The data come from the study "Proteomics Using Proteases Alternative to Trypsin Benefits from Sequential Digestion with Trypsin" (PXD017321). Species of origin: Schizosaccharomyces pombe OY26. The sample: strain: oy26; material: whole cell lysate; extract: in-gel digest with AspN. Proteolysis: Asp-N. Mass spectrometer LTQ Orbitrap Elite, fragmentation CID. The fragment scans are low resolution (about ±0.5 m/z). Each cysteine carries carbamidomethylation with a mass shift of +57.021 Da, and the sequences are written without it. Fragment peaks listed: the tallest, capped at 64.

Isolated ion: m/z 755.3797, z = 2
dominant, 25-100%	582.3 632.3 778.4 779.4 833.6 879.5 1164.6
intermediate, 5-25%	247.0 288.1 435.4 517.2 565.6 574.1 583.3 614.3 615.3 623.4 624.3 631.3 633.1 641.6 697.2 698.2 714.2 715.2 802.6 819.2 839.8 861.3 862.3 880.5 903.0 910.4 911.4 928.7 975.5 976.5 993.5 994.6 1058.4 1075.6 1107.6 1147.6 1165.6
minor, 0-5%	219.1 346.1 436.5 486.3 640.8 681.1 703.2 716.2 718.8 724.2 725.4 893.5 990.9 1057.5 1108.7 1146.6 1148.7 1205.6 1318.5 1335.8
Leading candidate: DMVGNNTPVFFLR - confident
Error: +0.2 ppm
Matched intensity: 76%
Backbone bonds with an ion: 11 of 12
Species: Schizosaccharomyces pombe
Precursor neutral mass: 1508.745 Da
Assigned peaks:
288.1 y2
435.4 y3
582.3 y4
778.4 y6
879.5 y7
993.5 y8
1107.6 y9
1164.6 y10
632.3 y11^2
698.2 y12^2
247.0 b2
346.1 b3
517.2 b5
631.3 b6
1075.6 b10
1335.8 b12
975.5 y8-H2O
976.5 y8-NH3
1146.6 y10-H2O
1147.6 y10-NH3
623.4 y11-H2O^2
614.3 b6-NH3
714.2 b7-H2O
715.2 b7-NH3
910.4 b9-H2O
911.4 b9-NH3
1057.5 b10-H2O
1058.4 b10-NH3
1205.6 b11-NH3
1318.5 b12-NH3
219.1 a2
436.5 y3 isotope
583.3 y4 isotope
716.2 b7-NH3 isotope
779.4 y6 isotope
880.5 y7 isotope
994.6 y8 isotope
1108.7 y9 isotope
1148.7 y10-NH3 isotope
1165.6 y10 isotope